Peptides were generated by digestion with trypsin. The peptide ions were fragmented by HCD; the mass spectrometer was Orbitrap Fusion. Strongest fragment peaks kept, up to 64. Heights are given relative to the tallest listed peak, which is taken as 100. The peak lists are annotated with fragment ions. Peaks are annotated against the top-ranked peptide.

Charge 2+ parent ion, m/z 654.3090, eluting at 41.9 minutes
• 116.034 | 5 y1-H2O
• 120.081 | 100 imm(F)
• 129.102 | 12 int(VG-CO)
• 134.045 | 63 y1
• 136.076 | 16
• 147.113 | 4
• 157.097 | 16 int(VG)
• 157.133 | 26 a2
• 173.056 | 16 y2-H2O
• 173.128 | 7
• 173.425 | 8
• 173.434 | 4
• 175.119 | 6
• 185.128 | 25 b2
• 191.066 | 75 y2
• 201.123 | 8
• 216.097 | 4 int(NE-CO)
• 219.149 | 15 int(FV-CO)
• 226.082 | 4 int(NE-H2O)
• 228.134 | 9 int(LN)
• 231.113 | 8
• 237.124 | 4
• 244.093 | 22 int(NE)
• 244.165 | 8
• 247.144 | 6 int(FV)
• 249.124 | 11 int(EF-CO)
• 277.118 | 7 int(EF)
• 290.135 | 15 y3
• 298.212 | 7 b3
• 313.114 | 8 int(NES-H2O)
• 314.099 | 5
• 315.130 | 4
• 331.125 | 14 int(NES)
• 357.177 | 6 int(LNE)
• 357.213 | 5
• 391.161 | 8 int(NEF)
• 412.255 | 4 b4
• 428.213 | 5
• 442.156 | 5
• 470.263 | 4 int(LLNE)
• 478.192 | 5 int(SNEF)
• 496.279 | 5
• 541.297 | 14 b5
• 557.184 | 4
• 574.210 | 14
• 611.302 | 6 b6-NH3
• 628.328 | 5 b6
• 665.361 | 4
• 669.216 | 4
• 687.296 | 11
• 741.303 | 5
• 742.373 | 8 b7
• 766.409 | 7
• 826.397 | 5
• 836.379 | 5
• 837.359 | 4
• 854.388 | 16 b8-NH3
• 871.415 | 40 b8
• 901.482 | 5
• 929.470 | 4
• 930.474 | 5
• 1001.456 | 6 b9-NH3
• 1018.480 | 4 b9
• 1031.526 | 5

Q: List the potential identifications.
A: ALLNESNEFVGD
How sure: 0.99

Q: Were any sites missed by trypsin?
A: None were missed.

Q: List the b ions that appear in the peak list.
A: b2, b3, b4, b5, b6, b7, b8 and b9.